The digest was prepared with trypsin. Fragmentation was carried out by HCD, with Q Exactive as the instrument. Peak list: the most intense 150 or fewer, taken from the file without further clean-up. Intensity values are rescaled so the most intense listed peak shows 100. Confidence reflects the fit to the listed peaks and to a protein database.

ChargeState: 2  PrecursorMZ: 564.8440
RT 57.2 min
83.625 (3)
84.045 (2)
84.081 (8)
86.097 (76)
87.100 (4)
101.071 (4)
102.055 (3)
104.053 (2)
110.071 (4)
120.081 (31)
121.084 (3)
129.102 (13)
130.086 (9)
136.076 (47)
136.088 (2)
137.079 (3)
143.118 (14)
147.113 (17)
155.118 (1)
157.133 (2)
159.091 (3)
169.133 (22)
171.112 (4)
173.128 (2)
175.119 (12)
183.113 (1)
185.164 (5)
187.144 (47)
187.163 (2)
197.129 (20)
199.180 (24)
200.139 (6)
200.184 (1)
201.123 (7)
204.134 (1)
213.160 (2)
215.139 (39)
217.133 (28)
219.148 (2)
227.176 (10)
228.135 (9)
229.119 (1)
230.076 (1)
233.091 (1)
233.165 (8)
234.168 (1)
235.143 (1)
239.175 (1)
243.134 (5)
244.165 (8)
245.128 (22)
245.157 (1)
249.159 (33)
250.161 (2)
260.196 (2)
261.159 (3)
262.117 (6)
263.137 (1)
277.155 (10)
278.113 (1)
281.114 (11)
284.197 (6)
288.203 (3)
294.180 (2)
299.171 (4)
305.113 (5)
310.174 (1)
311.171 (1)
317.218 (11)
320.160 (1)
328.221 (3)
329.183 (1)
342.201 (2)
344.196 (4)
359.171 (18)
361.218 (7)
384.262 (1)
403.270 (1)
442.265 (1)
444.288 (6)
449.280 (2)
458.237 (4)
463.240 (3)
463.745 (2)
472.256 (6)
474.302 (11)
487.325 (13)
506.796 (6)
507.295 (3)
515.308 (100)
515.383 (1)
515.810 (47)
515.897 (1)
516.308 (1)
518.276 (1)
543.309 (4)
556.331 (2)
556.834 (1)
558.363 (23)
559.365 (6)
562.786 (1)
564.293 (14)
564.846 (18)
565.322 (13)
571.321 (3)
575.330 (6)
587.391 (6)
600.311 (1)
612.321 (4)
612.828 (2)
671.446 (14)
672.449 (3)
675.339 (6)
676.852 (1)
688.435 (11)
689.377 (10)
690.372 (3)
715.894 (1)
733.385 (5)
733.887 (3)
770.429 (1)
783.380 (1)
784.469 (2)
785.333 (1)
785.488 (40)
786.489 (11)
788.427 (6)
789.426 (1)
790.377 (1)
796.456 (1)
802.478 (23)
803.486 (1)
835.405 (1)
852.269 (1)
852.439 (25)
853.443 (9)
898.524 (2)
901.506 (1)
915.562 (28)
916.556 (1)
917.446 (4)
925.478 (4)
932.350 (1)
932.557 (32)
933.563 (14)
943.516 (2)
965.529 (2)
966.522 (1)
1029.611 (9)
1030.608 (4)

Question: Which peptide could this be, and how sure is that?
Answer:
  VPFNIAGIGIK - 99%

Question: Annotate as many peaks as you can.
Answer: 84.08 (immonium K-NH3); 86.10 (immonium L/I); 87.10 (immonium L/I isotope); 120.08 (immonium F); 121.08 (immonium F isotope); 129.10 (y1-H2O); 130.09 (y1-NH3); 143.12 (int(GI-CO)); 147.11 (y1); 169.13 (a2); 171.11 (int(GI)); 197.13 (b2); 200.14 (int(NI-CO)); 217.13 (int(PF-CO)); 228.14 (int(NI)); 244.17 (y5++); 245.13 (int(PF)); 260.20 (y2); 262.12 (int(FN)); 284.20 (int(IGI)); 299.17 (int(NIA)); 317.22 (y3); 344.20 (b3); 359.17 (int(PFN)); 458.24 (b4); 472.26 (int(PFNI)); 487.33 (y5); 506.80 (y10-NH3++); 507.30 (y10-NH3++ isotope); 515.31 (y10++); 515.81 (y10++ isotope); 516.31 (y10++ 2nd isotope); 556.33 (precursor-NH3++); 556.83 (precursor-NH3++ isotope); 558.36 (y6); 559.37 (y6 isotope); 564.85 (precursor++); 571.32 (b5); 600.31 (int(PFNIAG)); 671.45 (y7); 672.45 (y7 isotope); 785.49 (y8); 786.49 (y8 isotope); 932.56 (y9); 933.56 (y9 isotope); 1029.61 (y10); 1030.61 (y10 isotope)

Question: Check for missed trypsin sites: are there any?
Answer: No site was missed.